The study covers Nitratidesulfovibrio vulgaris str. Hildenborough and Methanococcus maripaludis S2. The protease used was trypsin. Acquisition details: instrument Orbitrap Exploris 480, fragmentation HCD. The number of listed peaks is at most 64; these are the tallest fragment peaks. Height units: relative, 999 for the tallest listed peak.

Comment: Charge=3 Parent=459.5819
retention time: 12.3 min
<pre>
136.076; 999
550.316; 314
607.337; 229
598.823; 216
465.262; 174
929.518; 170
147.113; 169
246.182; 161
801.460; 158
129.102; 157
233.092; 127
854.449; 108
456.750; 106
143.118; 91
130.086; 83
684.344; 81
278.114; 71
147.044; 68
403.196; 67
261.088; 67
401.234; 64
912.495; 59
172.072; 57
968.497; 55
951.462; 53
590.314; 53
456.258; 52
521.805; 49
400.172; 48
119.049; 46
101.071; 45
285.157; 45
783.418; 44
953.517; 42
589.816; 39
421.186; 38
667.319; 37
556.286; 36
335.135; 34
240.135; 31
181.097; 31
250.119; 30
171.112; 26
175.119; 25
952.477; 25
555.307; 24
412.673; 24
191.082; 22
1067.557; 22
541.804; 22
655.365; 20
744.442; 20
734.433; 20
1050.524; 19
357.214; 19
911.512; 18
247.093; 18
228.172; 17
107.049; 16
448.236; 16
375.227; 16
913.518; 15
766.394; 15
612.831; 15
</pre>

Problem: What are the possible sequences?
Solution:
1. YNGIQGNRVEVK (99%)

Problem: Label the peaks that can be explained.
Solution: 136.076 = immonium Y | 550.316 = y10++ | 607.337 = y11++ | 598.823 = y11-NH3++ | 465.262 = y8++ | 929.518 = y8 | 147.113 = y1 | 246.182 = y2 | 801.460 = y7 | 129.102 = y1-H2O | 456.750 = y8-NH3++ | 143.118 = internal-GI-CO | 130.086 = y1-NH3 | 278.114 = b2 | 261.088 = b2-NH3 | 401.234 = y7++ | 912.495 = y8-NH3 | 172.072 = internal-NG | 456.258 = y8-H2O++ | 521.805 = y9++ | 101.071 = immonium Q | 285.157 = internal-NGI | 335.135 = b3 | 250.119 = a2 | 171.112 = internal-GI | 541.804 = y10-NH3++ | 744.442 = y6 | 357.214 = y3-H2O | 911.512 = y8-H2O | 228.172 = y2-H2O | 375.227 = y3

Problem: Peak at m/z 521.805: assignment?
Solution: m/z 521.805 is assigned as y9++, that is, the last 9 residues (IQGNRVEVK), charge 2+.

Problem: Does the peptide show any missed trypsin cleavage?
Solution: 1 skipped, after R8.

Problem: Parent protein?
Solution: Aspartyl/glutamyl-tRNA(Asn/Gln) amidotransferase subunit B (gatB, P61350, Methanococcus maripaludis), residues 190 to 201.

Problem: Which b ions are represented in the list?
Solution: b2 and b3.